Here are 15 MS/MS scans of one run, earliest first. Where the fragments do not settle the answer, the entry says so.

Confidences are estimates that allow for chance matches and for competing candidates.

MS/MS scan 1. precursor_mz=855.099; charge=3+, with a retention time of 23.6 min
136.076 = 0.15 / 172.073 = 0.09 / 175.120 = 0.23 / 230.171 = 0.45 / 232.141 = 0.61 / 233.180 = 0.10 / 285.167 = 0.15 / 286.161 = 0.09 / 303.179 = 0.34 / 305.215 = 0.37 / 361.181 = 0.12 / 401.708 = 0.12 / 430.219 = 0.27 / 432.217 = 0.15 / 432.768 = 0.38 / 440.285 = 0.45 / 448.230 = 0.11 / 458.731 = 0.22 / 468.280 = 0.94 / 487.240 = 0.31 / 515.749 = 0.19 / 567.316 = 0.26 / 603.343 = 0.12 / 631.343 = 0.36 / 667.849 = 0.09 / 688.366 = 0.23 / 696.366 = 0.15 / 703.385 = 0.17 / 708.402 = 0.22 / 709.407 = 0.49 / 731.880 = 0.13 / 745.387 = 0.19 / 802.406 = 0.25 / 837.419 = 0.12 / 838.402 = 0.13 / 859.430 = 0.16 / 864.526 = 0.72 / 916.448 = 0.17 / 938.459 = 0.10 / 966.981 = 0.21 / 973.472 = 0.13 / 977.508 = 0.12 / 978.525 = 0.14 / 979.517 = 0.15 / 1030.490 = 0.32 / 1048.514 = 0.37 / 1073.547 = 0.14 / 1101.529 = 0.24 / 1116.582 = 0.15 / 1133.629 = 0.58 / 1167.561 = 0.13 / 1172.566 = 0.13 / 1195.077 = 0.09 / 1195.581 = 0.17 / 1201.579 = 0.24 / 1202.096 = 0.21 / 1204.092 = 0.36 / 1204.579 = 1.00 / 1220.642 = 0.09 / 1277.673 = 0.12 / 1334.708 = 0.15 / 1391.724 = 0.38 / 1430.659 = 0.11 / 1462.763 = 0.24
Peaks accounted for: 136.076 (immonium Y), 172.073 (int GGG), 175.120 (y1), 232.141 (y2), 305.215 (whole tag), 361.181 (y3), 432.217 (y4), 432.768 (y5++), 440.285 (a1), 468.280 (b1), 567.316 (y8++), 603.343 (a2), 631.343 (b2), 667.849 (y11++), 688.366 (b3), 696.366 (y12++), 731.880 (y13++), 745.387 (b4), 802.406 (b5), 859.430 (b6), 864.526 (y5), 916.448 (b7), 938.459 (y20++), 966.981 (y21++), 973.472 (b8), 1030.490 (b9), 1048.514 (y22++), 1101.529 (b10), 1116.582 (y8-NH3), 1133.629 (y8), 1172.566 (b11), 1195.077 (b22++), 1195.581 (b22++ M+1), 1220.642 (y9), 1277.673 (y10), 1334.708 (y11), 1391.724 (y12), 1430.659 (b15), 1462.763 (y13)
Candidate: (+304.21)-YYGGGGGGGAAGGGSPGDK(+304.21)AEGR
P(correct): 99%
Alternatives: none in contention

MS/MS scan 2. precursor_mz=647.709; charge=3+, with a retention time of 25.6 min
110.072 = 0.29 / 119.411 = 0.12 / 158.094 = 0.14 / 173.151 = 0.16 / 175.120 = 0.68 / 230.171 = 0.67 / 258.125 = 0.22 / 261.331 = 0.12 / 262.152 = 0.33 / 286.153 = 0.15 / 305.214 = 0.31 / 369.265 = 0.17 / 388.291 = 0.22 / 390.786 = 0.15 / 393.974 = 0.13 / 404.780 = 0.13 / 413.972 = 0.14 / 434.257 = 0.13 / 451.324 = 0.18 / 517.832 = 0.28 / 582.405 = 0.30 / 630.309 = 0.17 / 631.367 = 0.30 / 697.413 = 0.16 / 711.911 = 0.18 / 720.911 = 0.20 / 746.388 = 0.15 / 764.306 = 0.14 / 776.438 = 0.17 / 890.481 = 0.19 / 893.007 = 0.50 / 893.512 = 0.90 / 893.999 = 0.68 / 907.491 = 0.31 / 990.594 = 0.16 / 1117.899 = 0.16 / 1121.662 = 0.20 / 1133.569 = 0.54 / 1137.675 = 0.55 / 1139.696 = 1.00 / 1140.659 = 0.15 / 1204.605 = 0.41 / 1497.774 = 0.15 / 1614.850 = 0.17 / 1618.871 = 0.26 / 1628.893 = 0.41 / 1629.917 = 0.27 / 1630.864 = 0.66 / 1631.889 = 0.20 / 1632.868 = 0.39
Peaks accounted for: 158.094 (y1-NH3), 175.120 (y1), 286.153 (y2-NH3), 305.214 (whole tag), 369.265 (b1++), 404.780 (b2++), 517.832 (b4++), 711.911 (b8-H2O++), 720.911 (b8++), 776.438 (y7), 1133.569 (y10), 1204.605 (y11)
Candidate: (+304.21)-K(+304.21)APEMSTSVVQR
P(correct): 99%
Alternatives: none in contention

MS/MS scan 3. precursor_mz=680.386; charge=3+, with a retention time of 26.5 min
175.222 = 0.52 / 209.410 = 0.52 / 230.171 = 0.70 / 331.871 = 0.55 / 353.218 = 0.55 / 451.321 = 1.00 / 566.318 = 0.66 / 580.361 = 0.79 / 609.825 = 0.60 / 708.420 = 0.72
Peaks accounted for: 451.321 (y1), 566.318 (b7++), 580.361 (y2), 609.825 (b8++), 708.420 (y3)
Candidate: (+304.21)-RAEQEVNSLQEK(+304.21)
P(correct): 90%
Alternatives: none in contention

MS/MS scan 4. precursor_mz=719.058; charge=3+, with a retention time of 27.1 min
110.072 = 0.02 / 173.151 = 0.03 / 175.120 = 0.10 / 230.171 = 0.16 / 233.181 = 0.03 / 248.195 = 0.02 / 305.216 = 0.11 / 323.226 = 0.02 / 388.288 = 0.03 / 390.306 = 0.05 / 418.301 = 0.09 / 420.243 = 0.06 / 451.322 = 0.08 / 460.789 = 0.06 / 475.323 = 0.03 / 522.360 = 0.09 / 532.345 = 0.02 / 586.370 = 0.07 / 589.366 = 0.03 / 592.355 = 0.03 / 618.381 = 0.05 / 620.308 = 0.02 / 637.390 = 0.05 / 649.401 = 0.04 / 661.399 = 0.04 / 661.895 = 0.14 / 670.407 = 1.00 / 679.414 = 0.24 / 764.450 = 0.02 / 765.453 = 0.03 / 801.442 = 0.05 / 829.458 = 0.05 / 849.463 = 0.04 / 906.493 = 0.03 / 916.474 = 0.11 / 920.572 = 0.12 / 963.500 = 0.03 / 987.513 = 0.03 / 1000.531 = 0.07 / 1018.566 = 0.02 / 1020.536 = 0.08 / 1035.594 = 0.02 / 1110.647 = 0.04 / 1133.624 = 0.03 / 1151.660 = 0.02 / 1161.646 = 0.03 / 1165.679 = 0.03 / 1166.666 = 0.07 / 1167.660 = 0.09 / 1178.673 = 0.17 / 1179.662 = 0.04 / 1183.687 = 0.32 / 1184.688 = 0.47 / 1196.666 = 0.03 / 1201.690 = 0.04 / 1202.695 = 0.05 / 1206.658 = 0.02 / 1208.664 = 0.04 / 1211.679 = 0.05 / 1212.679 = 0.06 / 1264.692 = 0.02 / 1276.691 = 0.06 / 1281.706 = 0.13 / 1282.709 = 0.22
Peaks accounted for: 175.120 (y1), 305.216 (whole tag), 586.370 (y5), 829.458 (y7), 1183.687 (a5), 1211.679 (b5), 1212.679 (b5 M+1)
Candidate: (+304.21)-EEK(+304.21)SEDQDLQGLR
P(correct): 90%
Alternatives: none in contention
Likely interfering peptide: (+304.21)-LGGGPDDAK(+304.21), 2+, precursor 719.41. Ions: 451.322 (y1), 475.323 (b2), 522.360 (y2), 532.345 (b3), 589.366 (b4), 801.442 (b6), 849.463 (y5), 916.474 (b7), 963.500 (y7), 987.513 (b8)

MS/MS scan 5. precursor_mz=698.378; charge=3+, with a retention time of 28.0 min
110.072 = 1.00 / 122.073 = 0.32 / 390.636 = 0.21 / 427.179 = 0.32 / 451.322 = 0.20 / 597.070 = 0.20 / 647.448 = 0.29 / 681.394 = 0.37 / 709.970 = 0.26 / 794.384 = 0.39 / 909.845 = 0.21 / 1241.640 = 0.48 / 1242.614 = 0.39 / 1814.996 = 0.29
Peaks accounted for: 110.072 (immonium H), 451.322 (y1), 647.448 (y3), 681.394 (b4), 1241.640 (y8-NH3)
Candidate: (+304.21)-SAAFPGDHEETPVK(+304.21)
P(correct): 60%
Alternatives: none in contention

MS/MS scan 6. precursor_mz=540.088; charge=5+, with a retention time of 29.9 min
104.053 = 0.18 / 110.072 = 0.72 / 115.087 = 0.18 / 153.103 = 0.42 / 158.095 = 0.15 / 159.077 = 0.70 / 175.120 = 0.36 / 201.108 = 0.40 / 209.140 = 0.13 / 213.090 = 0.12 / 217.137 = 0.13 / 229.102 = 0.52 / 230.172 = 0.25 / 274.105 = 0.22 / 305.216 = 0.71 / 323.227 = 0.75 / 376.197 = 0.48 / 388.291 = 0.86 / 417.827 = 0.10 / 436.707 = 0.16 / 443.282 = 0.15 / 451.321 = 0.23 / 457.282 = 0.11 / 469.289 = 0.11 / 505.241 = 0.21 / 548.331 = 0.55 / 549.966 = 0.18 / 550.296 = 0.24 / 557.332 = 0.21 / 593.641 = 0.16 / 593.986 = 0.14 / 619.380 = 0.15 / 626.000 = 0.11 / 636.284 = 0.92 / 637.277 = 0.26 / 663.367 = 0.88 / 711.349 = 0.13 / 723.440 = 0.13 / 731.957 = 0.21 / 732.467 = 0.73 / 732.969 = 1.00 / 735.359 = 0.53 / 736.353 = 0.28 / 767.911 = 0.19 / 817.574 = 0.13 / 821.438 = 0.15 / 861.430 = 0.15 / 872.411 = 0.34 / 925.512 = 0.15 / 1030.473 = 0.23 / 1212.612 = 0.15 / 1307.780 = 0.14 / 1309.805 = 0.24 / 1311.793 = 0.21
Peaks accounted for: 104.053 (immonium M), 110.072 (immonium H), 158.095 (y1-NH3), 175.120 (y1), 274.105 (int EGS), 305.216 (whole tag), 376.197 (y4), 436.707 (y8++), 505.241 (y5), 619.380 (int ADK(+304.21)), 636.284 (y6), 663.367 (int DK(+304.21)D), 735.359 (y7), 872.411 (y8), 1030.473 (y10)
Candidate: (+304.21)-SADK(+304.21)DPMLLSGTHVMEGSGR
P(correct): 90%
Alternatives: none in contention

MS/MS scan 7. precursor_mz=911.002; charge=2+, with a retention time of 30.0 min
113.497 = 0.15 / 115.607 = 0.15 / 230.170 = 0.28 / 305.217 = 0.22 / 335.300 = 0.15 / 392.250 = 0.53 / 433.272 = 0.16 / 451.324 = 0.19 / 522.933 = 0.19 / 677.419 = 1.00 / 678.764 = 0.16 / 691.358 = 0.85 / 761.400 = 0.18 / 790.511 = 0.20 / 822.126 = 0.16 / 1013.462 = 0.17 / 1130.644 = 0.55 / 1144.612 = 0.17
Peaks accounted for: 305.217 (whole tag), 392.250 (b1), 451.324 (y1), 677.419 (y3), 691.358 (b4), 790.511 (y4), 1130.644 (y8)
Candidate: (+304.21)-SPSDPGGELPEK(+304.21)
P(correct): 90%
Alternatives: none in contention

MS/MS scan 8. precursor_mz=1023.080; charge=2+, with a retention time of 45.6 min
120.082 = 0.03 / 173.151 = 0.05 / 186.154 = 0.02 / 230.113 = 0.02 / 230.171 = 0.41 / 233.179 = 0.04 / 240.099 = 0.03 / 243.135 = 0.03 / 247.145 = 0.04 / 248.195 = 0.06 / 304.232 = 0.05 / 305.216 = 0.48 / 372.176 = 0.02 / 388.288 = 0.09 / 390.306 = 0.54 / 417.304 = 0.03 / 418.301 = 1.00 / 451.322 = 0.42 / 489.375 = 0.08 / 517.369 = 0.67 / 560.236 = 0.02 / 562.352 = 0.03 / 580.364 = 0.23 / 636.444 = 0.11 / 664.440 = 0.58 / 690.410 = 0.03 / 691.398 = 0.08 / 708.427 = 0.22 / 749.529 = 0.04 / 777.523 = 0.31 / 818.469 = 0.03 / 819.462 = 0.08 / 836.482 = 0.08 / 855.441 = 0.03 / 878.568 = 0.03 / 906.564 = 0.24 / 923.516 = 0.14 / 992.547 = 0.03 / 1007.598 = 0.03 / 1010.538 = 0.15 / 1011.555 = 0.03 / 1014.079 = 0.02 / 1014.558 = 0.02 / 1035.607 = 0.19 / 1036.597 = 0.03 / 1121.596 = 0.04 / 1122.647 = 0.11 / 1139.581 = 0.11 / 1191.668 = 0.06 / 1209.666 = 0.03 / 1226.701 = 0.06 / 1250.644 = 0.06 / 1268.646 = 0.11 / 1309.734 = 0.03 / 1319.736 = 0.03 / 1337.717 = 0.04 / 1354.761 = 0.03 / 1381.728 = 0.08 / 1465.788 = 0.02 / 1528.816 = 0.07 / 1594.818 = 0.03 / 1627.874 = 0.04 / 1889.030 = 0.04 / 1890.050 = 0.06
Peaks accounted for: 120.082 (immonium F), 243.135 (int LE), 247.145 (int VF), 305.216 (whole tag), 372.176 (int LEE), 390.306 (a1), 418.301 (b1), 451.322 (y1), 489.375 (a2), 517.369 (b2), 562.352 (y2-H2O), 580.364 (y2), 636.444 (a3), 664.440 (b3), 690.410 (y3-H2O), 691.398 (y3-NH3), 708.427 (y3), 749.529 (a4), 777.523 (b4), 818.469 (y4-H2O), 819.462 (y4-NH3), 836.482 (y4), 878.568 (a5), 906.564 (b5), 923.516 (y5), 992.547 (y6-H2O), 1010.538 (y6), 1014.079 (parent-H2O++), 1014.558 (parent-NH3++), 1035.607 (b6), 1121.596 (y7-H2O), 1122.647 (b7), 1139.581 (y7), 1191.668 (b8-H2O), 1209.666 (b8), 1268.646 (y8), 1309.734 (a9), 1319.736 (b9-H2O), 1337.717 (b9), 1381.728 (y9), 1465.788 (b10), 1594.818 (b11), 1627.874 (y11)
Candidate: (+304.21)-IVFLEESSQQEK(+304.21)
P(correct): 99%
Alternatives: none in contention

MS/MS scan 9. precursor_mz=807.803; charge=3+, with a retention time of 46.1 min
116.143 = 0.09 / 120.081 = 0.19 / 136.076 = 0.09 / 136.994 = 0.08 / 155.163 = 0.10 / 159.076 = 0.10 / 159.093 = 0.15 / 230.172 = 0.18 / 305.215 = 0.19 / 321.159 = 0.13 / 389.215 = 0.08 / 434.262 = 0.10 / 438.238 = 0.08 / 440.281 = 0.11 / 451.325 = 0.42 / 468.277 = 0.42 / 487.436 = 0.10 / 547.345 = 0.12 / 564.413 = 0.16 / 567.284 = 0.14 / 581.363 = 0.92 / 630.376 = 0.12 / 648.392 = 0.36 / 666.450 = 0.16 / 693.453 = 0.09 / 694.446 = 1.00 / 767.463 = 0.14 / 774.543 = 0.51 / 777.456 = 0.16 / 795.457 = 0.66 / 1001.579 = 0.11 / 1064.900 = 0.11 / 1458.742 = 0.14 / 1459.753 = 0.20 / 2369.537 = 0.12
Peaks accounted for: 120.081 (immonium F), 305.215 (whole tag), 434.262 (b1), 438.238 (int PPGSV), 451.325 (y1), 547.345 (b2), 564.413 (y2), 567.284 (int PPGSVE), 630.376 (b3-H2O), 648.392 (b3), 767.463 (a4), 774.543 (y4), 777.456 (b4-H2O), 795.457 (b4)
Candidate: (+304.21)-EITFPPGSVEASQPILK(+304.21)
P(correct): 90%
Alternatives: none in contention

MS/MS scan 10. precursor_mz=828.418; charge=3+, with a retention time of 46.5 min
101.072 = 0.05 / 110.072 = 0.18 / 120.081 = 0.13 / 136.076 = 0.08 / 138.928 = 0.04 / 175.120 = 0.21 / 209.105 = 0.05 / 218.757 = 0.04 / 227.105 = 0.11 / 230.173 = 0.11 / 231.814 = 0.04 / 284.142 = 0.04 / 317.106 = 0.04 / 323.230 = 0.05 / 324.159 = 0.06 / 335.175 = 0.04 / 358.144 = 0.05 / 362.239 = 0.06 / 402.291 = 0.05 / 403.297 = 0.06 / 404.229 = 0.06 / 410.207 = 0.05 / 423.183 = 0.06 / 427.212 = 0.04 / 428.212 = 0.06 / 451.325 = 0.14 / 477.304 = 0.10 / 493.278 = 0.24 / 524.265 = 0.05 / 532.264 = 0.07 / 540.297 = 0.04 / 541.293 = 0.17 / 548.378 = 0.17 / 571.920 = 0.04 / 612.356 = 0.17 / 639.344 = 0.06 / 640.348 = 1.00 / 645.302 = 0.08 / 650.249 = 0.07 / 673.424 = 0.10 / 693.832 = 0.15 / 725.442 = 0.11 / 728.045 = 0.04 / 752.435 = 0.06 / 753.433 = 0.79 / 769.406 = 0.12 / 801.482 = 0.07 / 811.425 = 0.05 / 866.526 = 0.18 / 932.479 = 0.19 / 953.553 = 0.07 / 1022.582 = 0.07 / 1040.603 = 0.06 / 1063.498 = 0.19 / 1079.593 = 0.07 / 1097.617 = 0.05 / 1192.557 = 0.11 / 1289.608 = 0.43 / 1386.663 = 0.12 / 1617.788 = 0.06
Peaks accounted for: 110.072 (immonium H), 120.081 (immonium F), 136.076 (immonium Y), 175.120 (y1), 209.105 (int HA), 227.105 (int PE), 324.159 (int PPE), 358.144 (int PEM), 362.239 (b1), 404.229 (y4), 493.278 (b2), 524.265 (y5-NH3), 532.264 (y9++), 541.293 (y5), 612.356 (a3), 640.348 (b3), 645.302 (y11++), 693.832 (y12++), 725.442 (a4), 753.433 (b4), 769.406 (y7), 866.526 (b5), 932.479 (y8), 953.553 (b6), 1022.582 (b7-H2O), 1040.603 (b7), 1063.498 (y9), 1079.593 (b8-H2O), 1097.617 (b8), 1192.557 (y10), 1289.608 (y11), 1386.663 (y12)
Candidate: (+304.21)-GMFLISSGPPEMYEVHAASR
P(correct): 98%
Alternatives: none in contention

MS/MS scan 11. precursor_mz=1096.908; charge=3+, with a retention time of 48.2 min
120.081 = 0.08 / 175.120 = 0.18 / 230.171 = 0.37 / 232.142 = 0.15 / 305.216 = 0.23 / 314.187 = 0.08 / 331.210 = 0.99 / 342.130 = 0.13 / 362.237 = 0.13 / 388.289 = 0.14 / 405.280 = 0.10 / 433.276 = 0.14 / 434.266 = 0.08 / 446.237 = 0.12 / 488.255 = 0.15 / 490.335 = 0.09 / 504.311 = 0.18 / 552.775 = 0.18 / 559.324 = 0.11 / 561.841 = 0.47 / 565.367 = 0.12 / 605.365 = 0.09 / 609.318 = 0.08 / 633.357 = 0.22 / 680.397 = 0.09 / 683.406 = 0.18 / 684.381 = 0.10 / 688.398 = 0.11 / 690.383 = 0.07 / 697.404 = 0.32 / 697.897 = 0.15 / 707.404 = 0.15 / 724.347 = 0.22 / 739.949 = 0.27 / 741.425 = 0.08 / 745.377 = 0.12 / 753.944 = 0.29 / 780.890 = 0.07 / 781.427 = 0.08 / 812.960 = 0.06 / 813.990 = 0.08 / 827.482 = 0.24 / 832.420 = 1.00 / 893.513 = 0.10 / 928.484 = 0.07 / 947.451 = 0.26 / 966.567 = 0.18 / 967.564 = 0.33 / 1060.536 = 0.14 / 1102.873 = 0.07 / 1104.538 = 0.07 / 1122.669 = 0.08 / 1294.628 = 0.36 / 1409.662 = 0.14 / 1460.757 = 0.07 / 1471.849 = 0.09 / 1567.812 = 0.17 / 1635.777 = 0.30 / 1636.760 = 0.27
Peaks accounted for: 120.081 (immonium F), 175.120 (y1), 232.142 (y2), 305.216 (whole tag), 314.187 (y3-NH3), 331.210 (y3), 342.130 (int PED), 362.237 (b1), 405.280 (a2), 433.276 (b2), 446.237 (y4), 490.335 (int GK(+304.21)), 504.311 (b3), 559.324 (y5), 561.841 (b6++), 605.365 (a4), 633.357 (b4), 688.398 (b9-H2O++), 690.383 (b5), 697.404 (b9++), 745.377 (y7), 753.944 (b10++), 827.482 (b11++), 832.420 (y8), 947.451 (y9), 1060.536 (y10), 1122.669 (b6), 1294.628 (y12), 1409.662 (y13), 1635.777 (y15)
Candidate: (+304.21)-GAAEGK(+304.21)PSSLFPEDSFIDSGEIDVGR
P(correct): 99%
Alternatives: none in contention

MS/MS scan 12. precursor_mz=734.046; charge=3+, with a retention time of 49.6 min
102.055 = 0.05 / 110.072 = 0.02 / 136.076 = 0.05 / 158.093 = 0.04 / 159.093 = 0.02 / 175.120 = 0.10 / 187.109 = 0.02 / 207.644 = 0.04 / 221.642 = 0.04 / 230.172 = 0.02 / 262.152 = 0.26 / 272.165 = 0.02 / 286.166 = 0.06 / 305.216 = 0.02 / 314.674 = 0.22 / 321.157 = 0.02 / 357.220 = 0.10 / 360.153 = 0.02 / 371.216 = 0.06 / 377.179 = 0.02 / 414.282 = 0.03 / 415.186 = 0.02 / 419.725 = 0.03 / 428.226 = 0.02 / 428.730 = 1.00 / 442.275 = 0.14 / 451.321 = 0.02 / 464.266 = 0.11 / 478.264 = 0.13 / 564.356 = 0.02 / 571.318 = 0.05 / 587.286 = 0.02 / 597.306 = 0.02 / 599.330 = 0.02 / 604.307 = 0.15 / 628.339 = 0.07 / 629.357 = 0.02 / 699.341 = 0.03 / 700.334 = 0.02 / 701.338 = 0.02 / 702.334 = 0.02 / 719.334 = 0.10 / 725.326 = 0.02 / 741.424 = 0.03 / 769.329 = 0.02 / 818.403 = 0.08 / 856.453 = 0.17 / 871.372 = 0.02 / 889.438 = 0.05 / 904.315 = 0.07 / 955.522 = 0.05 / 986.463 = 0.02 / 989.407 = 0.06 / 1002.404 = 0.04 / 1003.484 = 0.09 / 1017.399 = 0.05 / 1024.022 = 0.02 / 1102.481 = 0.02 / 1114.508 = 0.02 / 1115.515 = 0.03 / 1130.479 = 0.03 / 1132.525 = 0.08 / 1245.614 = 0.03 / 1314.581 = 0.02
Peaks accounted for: 102.055 (immonium E), 110.072 (immonium H), 158.093 (y1-NH3), 175.120 (y1), 221.642 (b1++), 262.152 (y2), 286.166 (b2++), 305.216 (whole tag), 314.674 (b3++), 360.153 (y3-NH3), 371.216 (b4++), 377.179 (y3), 414.282 (a1), 415.186 (int EGLD), 419.725 (b5-H2O++), 428.730 (b5++), 442.275 (b1), 478.264 (b6++), 571.318 (b2), 587.286 (y5-NH3), 599.330 (b8++), 604.307 (y5), 628.339 (b3), 719.334 (y6), 741.424 (b4), 818.403 (y7), 856.453 (b5), 889.438 (y8), 955.522 (b6), 986.463 (y9-NH3), 1003.484 (y9), 1114.508 (y10-H2O), 1115.515 (y10-H2O M+1), 1132.525 (y10), 1245.614 (y11)
Candidate: (+304.21)-HEGLDVIENAVDNLDSR
P(correct): 99%
Alternatives: none in contention

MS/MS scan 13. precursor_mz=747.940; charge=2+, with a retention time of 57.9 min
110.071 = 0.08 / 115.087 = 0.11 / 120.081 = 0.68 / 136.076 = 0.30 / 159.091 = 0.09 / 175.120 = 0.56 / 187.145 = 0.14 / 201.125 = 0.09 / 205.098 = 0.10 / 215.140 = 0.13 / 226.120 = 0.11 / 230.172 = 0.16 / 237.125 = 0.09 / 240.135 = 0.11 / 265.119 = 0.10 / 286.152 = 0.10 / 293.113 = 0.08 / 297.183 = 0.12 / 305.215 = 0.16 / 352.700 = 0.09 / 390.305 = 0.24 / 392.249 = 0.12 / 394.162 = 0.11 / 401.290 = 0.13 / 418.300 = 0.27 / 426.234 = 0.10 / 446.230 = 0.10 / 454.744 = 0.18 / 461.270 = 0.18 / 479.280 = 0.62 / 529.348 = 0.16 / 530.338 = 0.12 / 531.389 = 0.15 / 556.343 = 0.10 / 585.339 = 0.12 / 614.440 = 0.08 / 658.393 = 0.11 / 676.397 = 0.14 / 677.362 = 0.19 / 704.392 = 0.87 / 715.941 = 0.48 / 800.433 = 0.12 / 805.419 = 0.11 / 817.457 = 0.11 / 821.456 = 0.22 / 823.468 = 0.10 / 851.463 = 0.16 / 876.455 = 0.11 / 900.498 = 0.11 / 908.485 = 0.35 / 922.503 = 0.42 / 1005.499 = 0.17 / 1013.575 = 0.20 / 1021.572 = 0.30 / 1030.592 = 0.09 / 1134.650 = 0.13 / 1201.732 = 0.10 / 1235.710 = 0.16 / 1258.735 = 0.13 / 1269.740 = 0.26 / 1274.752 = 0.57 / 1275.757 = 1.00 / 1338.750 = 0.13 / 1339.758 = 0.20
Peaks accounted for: 159.091 (immonium W), 175.120 (y1), 305.215 (whole tag), 390.305 (a1), 401.290 (y3), 418.300 (b1), 530.338 (y4), 531.389 (b2), 715.941 (parent-CH4SO++), 800.433 (y6-NH3), 817.457 (y6), 900.498 (y7-CH4SO), 1030.592 (b6-CH4SO)
Candidate: (+304.21)-ILM(+15.99)WTELIR
P(correct): 90%
Alternatives: none in contention
Likely interfering peptide: (+304.21)-SSPQFGVTLVTYELLQR, 3+, precursor 748.09. Ions: 479.280 (b2), 529.348 (y4), 658.393 (y5), 704.392 (b4), 821.456 (y6), 851.463 (b5), 908.485 (b6), 922.503 (y7), 1021.572 (y8), 1134.650 (y9), 1235.710 (y10)

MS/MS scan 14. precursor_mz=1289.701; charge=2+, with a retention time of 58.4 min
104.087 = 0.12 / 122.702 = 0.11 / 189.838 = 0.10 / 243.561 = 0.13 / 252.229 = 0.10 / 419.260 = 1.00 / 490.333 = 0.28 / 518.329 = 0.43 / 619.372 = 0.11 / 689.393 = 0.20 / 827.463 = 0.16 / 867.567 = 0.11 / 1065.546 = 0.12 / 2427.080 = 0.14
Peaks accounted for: 419.260 (b1), 490.333 (a2), 518.329 (b2), 689.393 (y6), 827.463 (b5)
Candidate: (+304.21)-NVPPDLSIC(+57.02)TFVLEQSLSVR
P(correct): 60%
Alternatives: none in contention

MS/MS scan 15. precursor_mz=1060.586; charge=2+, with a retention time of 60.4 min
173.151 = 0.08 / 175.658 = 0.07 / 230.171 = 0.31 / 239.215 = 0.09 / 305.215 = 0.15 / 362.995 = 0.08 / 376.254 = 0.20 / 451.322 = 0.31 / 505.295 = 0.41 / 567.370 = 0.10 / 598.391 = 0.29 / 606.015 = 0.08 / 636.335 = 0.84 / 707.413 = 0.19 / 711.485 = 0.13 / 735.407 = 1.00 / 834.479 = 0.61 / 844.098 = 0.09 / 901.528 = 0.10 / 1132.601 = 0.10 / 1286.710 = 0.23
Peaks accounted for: 305.215 (whole tag), 376.254 (b1), 451.322 (y1), 505.295 (b2), 598.391 (y2), 636.335 (b3), 707.413 (a4), 711.485 (y3), 735.407 (b4), 834.479 (b5), 1286.710 (y8)
Candidate: (+304.21)-AEMVVPDFSELFK(+304.21)
P(correct): 99%
Alternatives: none in contention

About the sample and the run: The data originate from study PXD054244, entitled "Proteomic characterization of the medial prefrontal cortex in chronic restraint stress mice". Sampled organism(s): Mus musculus. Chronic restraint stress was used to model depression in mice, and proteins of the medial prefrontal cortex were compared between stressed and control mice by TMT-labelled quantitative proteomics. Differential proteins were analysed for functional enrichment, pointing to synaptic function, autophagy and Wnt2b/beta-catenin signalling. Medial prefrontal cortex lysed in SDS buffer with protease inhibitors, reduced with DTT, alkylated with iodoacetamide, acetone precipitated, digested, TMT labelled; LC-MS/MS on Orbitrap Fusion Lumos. Conditions of this sample: material: medial prefrontal cortex. Cleaved with trypsin. Data were collected on Orbitrap Fusion Lumos.